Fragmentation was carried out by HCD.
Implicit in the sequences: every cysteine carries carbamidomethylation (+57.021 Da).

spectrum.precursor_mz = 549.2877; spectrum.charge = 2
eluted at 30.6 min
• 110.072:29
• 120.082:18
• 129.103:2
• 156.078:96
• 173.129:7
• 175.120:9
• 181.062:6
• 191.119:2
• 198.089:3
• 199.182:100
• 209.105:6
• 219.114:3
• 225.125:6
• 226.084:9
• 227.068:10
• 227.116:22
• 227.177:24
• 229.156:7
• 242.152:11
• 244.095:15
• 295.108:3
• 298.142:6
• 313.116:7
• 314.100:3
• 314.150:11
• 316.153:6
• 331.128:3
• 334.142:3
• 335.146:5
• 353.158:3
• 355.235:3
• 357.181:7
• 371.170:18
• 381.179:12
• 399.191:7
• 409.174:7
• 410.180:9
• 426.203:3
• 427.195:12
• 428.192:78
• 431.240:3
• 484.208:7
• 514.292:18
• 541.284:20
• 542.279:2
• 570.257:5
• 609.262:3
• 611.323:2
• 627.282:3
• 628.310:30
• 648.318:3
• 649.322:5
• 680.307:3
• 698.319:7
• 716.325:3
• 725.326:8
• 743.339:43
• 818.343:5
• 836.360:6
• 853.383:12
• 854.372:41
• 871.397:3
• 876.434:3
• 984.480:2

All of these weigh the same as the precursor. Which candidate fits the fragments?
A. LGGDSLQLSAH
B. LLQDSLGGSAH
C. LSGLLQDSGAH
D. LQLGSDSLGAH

LLQDSLGGSAH, candidate B.

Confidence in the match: 99%
Annotated peaks: 156.078 = y1; 227.116 = y2; 314.150 = y3; 371.170 = y4; 428.192 = y5; 628.310 = y7; 743.339 = y8; 871.397 = y9; 984.480 = y10; 227.177 = b2; 355.235 = b3; 209.105 = y2-H2O; 353.158 = y4-H2O; 410.180 = y5-H2O; 725.326 = y8-H2O; 853.383 = y9-H2O; 854.372 = y9-NH3; 427.195 = y9-H2O²⁺; 199.182 = a2; 242.152 = int LQ; 244.095 = int QD; 298.142 = int DSL-H2O; 313.116 = int QDS-H2O; 316.153 = int DSL; 331.128 = int QDS; 357.181 = int LQD; 110.072 = immonium H